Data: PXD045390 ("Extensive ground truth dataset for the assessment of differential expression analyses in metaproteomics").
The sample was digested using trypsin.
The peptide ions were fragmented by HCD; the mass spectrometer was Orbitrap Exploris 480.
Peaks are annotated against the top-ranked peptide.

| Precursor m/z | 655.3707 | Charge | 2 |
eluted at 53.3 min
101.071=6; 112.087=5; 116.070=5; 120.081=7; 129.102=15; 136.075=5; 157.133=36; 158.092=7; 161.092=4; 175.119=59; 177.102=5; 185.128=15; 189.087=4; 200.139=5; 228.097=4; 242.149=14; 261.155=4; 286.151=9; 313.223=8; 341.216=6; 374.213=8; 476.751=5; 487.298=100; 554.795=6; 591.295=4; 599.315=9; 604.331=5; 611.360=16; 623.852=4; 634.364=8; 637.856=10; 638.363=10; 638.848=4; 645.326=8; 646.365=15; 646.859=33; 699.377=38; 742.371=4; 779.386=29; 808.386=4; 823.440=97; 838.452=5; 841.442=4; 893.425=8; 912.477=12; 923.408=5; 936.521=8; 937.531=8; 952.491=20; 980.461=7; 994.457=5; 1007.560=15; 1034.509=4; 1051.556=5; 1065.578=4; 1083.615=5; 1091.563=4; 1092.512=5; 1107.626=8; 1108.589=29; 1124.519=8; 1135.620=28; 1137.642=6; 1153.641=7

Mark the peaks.
101.07 -> immonium Q | 112.09 -> immonium R-17 | 157.13 -> a2 | 158.09 -> y1-17 | 175.12 -> y1 | 185.13 -> b2 | 242.15 -> b3 | 286.15 -> y2-17 | 313.22 -> a4 | 341.22 -> b4 | 374.21 -> y3 | 476.75 -> y8-17^2 | 487.30 -> y4 | 554.80 -> y10-17^2 | 611.36 -> b6 | 646.37 -> p-18^2 | 646.86 -> p-17^2 | 699.38 -> y6 | 823.44 -> b8 | 838.45 -> y7-17 | 936.52 -> b9 | 937.53 -> b9 isotope | 952.49 -> y8-17 | 1007.56 -> b10 | 1051.56 -> y9-17 | 1107.63 -> a11 | 1108.59 -> y10-17 | 1135.62 -> b11

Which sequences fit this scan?
AIGVNRPDIAQR (high, 99%)